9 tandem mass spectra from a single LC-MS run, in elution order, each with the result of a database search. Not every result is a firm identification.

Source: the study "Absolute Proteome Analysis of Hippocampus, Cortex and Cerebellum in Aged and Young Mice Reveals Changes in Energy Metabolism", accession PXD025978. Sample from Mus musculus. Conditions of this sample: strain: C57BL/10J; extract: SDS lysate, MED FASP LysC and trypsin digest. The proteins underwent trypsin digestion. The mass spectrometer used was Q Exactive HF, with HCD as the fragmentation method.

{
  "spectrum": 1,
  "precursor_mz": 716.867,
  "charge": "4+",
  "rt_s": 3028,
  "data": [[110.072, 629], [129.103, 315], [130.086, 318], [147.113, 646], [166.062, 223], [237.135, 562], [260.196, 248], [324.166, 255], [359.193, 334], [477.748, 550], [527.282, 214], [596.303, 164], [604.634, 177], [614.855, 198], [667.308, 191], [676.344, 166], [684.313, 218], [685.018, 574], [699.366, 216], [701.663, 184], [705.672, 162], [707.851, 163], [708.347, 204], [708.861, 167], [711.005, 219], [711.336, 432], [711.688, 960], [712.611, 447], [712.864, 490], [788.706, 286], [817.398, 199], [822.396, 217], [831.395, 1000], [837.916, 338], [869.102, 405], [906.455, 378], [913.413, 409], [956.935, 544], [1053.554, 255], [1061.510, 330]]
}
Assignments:
| m/z | ion |
|---|---|
| 147.11 | y_1+ +K |
| 260.20 | y_2+ +I |
| 614.86 | y_10++ |
| 837.92 | y_14++ |
| 906.46 | y_15++ +H |
| 604.63 | y_15+++ |
| 477.75 | b_8++ |
| 1053.55 | b_9+ +V |
| 527.28 | b_9++ |
| 788.71 | b_20+++ |
| 831.40 | b_21+++ +Q |
| 129.10 | y_1-H2O+ |
| 130.09 | y_1-NH3+ |
| 712.61 | parent-NH3++++ |
| 237.14 | internal VH |
| 324.17 | internal VHS |
| 110.07 | immonium H |
| 712.86 | parent-NH3++++ iso1 |
Rank 1: HAVRQSFQVHSDEDNSERIQQIIK
Est. probability: 90%
Alternative assignments: none

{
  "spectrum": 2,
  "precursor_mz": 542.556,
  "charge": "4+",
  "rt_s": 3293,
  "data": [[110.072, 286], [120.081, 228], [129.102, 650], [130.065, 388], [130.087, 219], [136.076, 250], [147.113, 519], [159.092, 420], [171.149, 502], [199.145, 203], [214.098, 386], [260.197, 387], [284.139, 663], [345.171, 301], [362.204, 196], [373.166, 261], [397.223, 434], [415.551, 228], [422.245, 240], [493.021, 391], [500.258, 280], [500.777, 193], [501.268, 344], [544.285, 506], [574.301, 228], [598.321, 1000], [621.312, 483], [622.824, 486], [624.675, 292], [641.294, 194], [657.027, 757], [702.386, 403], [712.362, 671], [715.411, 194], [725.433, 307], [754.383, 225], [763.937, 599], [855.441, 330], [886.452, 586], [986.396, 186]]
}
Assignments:
| m/z | ion |
|---|---|
| 147.11 | y_1+ +K |
| 362.20 | y_3+ +TN |
| 715.41 | y_14++ |
| 763.94 | y_15++ +P |
| 544.29 | b_5+ |
| 129.10 | y_1-H2O+ |
| 130.09 | y_1-NH3+ |
Rank 1: ARNTTPPSLARNSVAGVLTNK
Est. probability: 90%
Alternative assignments: none

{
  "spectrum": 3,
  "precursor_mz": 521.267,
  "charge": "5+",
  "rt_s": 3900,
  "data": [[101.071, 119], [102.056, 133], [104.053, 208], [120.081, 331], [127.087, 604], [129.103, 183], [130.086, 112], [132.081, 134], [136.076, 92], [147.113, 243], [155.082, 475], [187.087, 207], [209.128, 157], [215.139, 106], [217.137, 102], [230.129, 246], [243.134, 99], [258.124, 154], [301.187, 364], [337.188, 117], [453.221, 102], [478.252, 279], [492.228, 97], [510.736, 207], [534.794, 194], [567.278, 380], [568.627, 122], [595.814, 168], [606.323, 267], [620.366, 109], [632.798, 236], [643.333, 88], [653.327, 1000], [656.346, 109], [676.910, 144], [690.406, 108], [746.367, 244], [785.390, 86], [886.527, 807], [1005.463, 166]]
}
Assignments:
| m/z | ion |
|---|---|
| 147.11 | y_1+ +K |
| 656.35 | y_5+ |
| 785.39 | y_6+ +E |
| 478.25 | y_8++ +GL |
| 534.79 | y_9++ +L |
| 568.63 | y_15+++ |
| 606.32 | y_16+++ +L |
| 243.13 | b_2+ +LE |
| 129.10 | y_1-H2O+ |
| 130.09 | y_1-NH3+ |
| 215.14 | a_2+ |
| 101.07 | immonium Q |
| 102.06 | immonium E |
| 104.05 | immonium M |
| 120.08 | immonium F |
Rank 1: LEQSEAQLGRGSFMLGLETHDRK
Est. probability: 90%
Alternative assignments: none

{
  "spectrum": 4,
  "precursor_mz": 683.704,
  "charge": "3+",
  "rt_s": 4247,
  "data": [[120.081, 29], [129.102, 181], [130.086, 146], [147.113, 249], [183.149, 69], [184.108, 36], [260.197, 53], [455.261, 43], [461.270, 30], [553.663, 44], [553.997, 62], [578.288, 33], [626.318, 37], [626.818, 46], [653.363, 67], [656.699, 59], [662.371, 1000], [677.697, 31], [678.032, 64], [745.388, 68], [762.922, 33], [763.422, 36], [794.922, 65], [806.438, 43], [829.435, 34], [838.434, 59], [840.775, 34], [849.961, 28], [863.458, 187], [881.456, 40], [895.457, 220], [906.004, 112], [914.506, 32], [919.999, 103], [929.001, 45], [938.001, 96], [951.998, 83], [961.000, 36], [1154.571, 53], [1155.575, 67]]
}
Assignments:
| m/z | ion |
|---|---|
| 147.11 | y_1+ +K |
| 260.20 | y_2+ +L |
| 461.27 | y_4+ +SN |
| 745.39 | b_13++ |
| 794.92 | b_14++ +V |
| 838.43 | b_15++ +S |
| 895.46 | b_16++ +N |
| 952.00 | b_17++ +L |
| 129.10 | y_1-H2O+ |
| 130.09 | y_1-NH3+ |
| 829.44 | b_15-H2O++ |
| 662.37 | parent-CH4SO+++ |
| 677.70 | parent-H2O+++ |
| 678.03 | parent-NH3+++ |
Rank 1: GMADRIISM[+15.9949]RTQLVSNLK
Est. probability: 50%
Alternative assignments: GM[+15.9949]ADRIISMRTQLVSNLK (40%)
The fragments leave the site open.

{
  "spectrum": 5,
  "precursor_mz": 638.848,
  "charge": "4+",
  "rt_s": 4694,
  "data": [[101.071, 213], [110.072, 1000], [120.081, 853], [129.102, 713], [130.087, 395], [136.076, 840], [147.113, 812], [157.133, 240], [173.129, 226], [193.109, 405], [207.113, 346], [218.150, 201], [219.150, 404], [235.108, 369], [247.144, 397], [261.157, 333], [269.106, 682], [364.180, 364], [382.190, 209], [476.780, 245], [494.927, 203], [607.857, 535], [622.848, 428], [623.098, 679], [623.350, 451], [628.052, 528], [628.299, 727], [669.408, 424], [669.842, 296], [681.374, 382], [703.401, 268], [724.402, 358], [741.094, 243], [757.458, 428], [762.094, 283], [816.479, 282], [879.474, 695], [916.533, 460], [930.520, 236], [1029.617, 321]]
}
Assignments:
| m/z | ion |
|---|---|
| 147.11 | y_1+ +K |
| 218.15 | y_2+ +A |
| 607.86 | y_11++ |
| 724.40 | y_20+++ |
| 762.09 | y_21+++ +L |
| 269.11 | b_2+ +HM |
| 382.19 | b_3+ +L |
| 669.84 | b_12++ |
| 129.10 | y_1-H2O+ |
| 130.09 | y_1-NH3+ |
| 816.48 | y_7-NH3+ |
| 364.18 | b_3-H2O+ |
| 930.52 | b_8-H2O+ |
| 622.85 | parent-CH4SO++++ |
| 110.07 | immonium H |
| 120.08 | immonium F |
| 623.10 | parent-CH4SO++++ iso1 |
| 623.35 | parent-CH4SO++++ iso2 |
Rank 1: HMLPTVLRM[+15.9949]AGDPVANVRFNVAK
Est. probability: 60%
Alternative assignments: something unlisted (40%)

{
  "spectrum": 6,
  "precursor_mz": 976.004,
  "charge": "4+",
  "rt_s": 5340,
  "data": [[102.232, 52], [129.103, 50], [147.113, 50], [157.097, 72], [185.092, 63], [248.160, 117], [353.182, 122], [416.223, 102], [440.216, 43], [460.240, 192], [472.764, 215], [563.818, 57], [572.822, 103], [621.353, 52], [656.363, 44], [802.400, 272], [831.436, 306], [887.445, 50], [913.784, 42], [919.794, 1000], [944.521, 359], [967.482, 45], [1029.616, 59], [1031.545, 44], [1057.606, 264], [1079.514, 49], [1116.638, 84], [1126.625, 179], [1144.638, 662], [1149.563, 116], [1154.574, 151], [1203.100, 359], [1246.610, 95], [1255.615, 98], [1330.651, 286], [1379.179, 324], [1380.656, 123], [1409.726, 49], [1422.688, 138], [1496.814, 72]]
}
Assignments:
| m/z | ion |
|---|---|
| 147.11 | y_1+ +K |
| 248.16 | y_2+ +T |
| 460.24 | y_4+ +PD |
| 656.36 | y_6+ +PV |
| 1154.57 | y_11+ |
| 1203.10 | y_23++ |
| 802.40 | y_23+++ |
| 1246.61 | y_24++ +S |
| 1330.65 | y_26++ +PA |
| 887.45 | y_26+++ |
| 1379.18 | y_27++ +P |
| 919.79 | y_27+++ |
| 1422.69 | y_28++ +S |
| 831.44 | b_7+ |
| 416.22 | b_7++ |
| 944.52 | b_8+ +I |
| 472.76 | b_8++ |
| 1057.61 | b_9+ +I |
| 1144.64 | b_10+ +S |
| 572.82 | b_10++ |
| 621.35 | b_11++ +P |
| 1496.81 | b_14+ +PAS |
| 129.10 | y_1-H2O+ |
| 1126.63 | b_10-H2O+ |
| 563.82 | b_10-H2O++ |
| 967.48 | b_18-NH3++ |
| 1029.62 | a_9+ |
| 1116.64 | a_10+ |
| 157.10 | internal SP-CO |
| 185.09 | internal SP |
| 353.18 | internal SPPA |
Rank 1: LTRSPFEIISPPASPPEMTGQRVPSAPGQESPVPDTK
Est. probability: 90%
Alternative assignments: none

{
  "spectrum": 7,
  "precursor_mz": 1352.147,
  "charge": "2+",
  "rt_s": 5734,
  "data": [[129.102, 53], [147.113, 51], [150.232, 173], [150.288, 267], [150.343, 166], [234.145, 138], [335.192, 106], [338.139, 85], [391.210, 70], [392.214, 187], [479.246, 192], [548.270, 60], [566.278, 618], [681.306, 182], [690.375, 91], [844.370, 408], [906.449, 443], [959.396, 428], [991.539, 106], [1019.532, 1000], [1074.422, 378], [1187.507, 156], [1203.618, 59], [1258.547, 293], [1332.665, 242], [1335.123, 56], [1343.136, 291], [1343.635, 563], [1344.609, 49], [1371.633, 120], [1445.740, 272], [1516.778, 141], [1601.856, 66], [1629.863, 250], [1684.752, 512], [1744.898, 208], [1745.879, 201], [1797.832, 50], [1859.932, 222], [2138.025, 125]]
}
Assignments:
| m/z | ion |
|---|---|
| 147.11 | y_1+ +K |
| 234.15 | y_2+ +S |
| 335.19 | y_3+ +T |
| 392.21 | y_4+ +G |
| 479.25 | y_5+ +S |
| 566.28 | y_6+ +S |
| 681.31 | y_7+ +D |
| 844.37 | y_8+ +Y |
| 959.40 | y_9+ +D |
| 1074.42 | y_10+ +D |
| 1187.51 | y_11+ +I |
| 1258.55 | y_12+ +A |
| 1371.63 | y_13+ +I |
| 1684.75 | y_16+ +PSE |
| 1797.83 | y_17+ +I |
| 391.21 | b_3+ +YAR |
| 690.38 | b_5+ +LW |
| 906.45 | b_7+ +SE |
| 1019.53 | b_8+ +I |
| 1203.62 | b_10+ +PS |
| 1332.67 | b_11+ +E |
| 1445.74 | b_12+ +I |
| 1516.78 | b_13+ +A |
| 1629.86 | b_14+ +I |
| 1744.90 | b_15+ +D |
| 1859.93 | b_16+ +D |
| 2138.03 | b_18+ +YD |
| 129.10 | y_1-H2O+ |
| 548.27 | y_6-H2O+ |
| 991.54 | a_8+ |
| 1343.14 | parent-H2O++ |
| 1343.64 | parent-NH3++ |
Rank 1: YARLWSEIPSEIAIDDYDSSGTSK
Est. probability: 99%
Alternative assignments: none

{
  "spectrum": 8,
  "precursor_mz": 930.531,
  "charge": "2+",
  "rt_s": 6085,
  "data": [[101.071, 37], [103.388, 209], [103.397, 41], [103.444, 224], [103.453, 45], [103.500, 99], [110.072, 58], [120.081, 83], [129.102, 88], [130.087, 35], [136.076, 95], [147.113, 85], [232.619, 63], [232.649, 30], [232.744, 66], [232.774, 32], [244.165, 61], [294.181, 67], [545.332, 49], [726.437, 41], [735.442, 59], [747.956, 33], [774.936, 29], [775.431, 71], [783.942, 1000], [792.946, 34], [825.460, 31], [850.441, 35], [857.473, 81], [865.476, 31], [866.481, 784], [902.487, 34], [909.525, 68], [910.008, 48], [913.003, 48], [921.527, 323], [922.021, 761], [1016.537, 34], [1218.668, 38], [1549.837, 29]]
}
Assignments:
| m/z | ion |
|---|---|
| 147.11 | y_1+ +K |
| 294.18 | y_2+ +F |
| 850.44 | y_7+ |
| 1218.67 | y_10+ +LVR |
| 825.46 | y_13++ +FQR |
| 726.44 | b_12++ |
| 783.94 | b_13++ +D |
| 857.47 | b_14++ +F |
| 129.10 | y_1-H2O+ |
| 130.09 | y_1-NH3+ |
| 865.48 | y_14-NH3++ |
| 1549.84 | b_13-NH3+ |
| 774.94 | b_13-H2O++ |
| 775.43 | b_13-NH3++ |
| 921.53 | parent-H2O++ |
| 922.02 | parent-NH3++ |
| 101.07 | immonium Q |
| 120.08 | immonium F |
Rank 1: LPFQRLVREIAQDFK
Est. probability: 90%
Alternative assignments: none

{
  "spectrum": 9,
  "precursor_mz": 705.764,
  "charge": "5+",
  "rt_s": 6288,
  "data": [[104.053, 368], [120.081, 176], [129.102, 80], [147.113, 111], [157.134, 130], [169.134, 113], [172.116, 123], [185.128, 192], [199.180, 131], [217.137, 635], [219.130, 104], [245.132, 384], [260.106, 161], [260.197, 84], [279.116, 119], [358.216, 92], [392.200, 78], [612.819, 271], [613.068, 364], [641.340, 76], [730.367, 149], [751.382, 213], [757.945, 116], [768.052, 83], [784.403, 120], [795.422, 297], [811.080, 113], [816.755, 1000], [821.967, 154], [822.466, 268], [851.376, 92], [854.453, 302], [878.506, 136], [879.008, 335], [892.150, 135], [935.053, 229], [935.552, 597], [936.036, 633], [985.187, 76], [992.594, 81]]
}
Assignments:
| m/z | ion |
|---|---|
| 147.11 | y_1+ +K |
| 260.20 | y_2+ +L |
| 751.38 | y_20+++ |
| 784.40 | y_21+++ +V |
| 816.76 | y_22+++ +P |
| 854.45 | y_23+++ +L |
| 892.15 | y_24+++ +I |
| 185.13 | b_2+ +LA |
| 851.38 | b_7+ |
| 129.10 | y_1-H2O+ |
| 157.13 | a_2+ |
| 358.22 | internal MIL |
| 392.20 | internal FMI |
| 104.05 | immonium M |
| 120.08 | immonium F |
Rank 1: LAMQEFMILPVGASSFREAM[+15.9949]RIGAEVYHNLK
Est. probability: 60%
Alternative assignments: LAMQEFM[+15.9949]ILPVGASSFREAMRIGAEVYHNLK (15%); LAM[+15.9949]QEFMILPVGASSFREAMRIGAEVYHNLK (15%)
The fragments leave the site open.